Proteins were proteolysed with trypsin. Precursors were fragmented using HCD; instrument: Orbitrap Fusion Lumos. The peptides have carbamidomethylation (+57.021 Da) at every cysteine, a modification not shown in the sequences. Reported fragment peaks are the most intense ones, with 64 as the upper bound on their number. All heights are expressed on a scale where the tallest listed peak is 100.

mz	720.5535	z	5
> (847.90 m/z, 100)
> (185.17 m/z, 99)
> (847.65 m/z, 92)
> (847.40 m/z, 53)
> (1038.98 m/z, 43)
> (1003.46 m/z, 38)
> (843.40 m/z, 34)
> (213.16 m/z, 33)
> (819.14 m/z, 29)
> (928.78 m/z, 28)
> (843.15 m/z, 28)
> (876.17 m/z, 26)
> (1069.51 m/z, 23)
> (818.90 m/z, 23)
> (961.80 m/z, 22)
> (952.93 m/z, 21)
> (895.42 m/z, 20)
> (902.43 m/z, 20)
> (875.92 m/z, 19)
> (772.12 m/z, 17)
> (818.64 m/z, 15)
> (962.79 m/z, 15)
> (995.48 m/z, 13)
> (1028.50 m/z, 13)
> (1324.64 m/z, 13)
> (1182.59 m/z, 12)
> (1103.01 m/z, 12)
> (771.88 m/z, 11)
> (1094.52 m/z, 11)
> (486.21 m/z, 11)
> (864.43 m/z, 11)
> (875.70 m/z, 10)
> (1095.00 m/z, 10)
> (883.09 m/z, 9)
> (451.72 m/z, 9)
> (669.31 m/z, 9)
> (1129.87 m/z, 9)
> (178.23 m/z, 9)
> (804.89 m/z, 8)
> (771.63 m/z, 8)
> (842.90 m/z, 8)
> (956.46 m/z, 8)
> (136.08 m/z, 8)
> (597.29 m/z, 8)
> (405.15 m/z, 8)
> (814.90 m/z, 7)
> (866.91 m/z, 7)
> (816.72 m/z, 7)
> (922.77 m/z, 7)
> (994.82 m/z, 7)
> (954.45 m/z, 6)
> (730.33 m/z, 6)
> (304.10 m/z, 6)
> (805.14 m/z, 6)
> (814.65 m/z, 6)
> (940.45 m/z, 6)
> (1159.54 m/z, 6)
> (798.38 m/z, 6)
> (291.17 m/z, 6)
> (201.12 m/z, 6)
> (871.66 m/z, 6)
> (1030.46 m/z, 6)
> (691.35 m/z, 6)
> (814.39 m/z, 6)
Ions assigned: 185.17 is a2 | 201.12 is int. TV | 213.16 is b2 | 291.17 is y3 | 304.10 is int. DGM | 405.15 is int. DGMT | 597.29 is y16+++ | 669.31 is y18+++ | 798.38 is y14++ | 847.40 is y8-NH3 | 864.43 is y8 | 866.91 is y15++ | 883.09 is y24+++ | 895.42 is y16++ | 928.78 is y25+++ | 952.93 is y17++ | 961.80 is y26+++ | 994.82 is y27+++ | 1003.46 is y18++ | 1028.50 is y28+++ | 1030.46 is y19-NH3++ | 1038.98 is y19++ | 1103.01 is y20++ | 1324.64 is y12
Interpretation: VLDGMTVVHSIELQATDGHDRPFTDCSIVNSGK
Reliability: firm, 99%
Other possibilities: none
Chemical formula: C152H244N44O53S2; Calculated monoisotopic mass: 3597.7192 Da; Mass error: +3.3 ppm; Intensity explained: 42%; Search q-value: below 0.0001; Precursor neutral mass: 3597.731 Da